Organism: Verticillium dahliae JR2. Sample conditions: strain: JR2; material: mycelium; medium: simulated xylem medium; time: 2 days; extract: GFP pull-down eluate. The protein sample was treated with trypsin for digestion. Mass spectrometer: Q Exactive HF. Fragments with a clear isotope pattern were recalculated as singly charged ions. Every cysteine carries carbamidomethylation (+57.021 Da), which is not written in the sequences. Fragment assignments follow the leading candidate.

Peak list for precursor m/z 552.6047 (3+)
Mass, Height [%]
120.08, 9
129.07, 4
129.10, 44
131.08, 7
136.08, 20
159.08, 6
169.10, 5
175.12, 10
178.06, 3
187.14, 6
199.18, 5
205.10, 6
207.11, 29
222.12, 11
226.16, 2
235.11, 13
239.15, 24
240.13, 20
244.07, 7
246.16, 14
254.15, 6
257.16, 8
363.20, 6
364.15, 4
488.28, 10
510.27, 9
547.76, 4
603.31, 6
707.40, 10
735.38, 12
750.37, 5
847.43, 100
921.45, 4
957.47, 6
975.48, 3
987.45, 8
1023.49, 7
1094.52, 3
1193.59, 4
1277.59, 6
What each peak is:
- 120.08: imm. F
- 136.08: imm. Y
- 175.12: y1
- 207.11: a2
- 235.11: b2
- 364.15: b3
- 547.76: y10++
- 1023.49: y9
- 1094.52: y10
- 1193.59: y11
- 1277.59: b12
ID: YAEVVASGQDKEFGR
Confidence: 0.99
Elemental formula: C72H110N20O25
Intensity explained: 23%
Bond coverage: 7 of 14
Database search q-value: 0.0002
Protein: Fumarate reductase (BJF96_g720, A0A2J8E302)
Residues: 434-448
Measured neutral mass: 1654.792 Da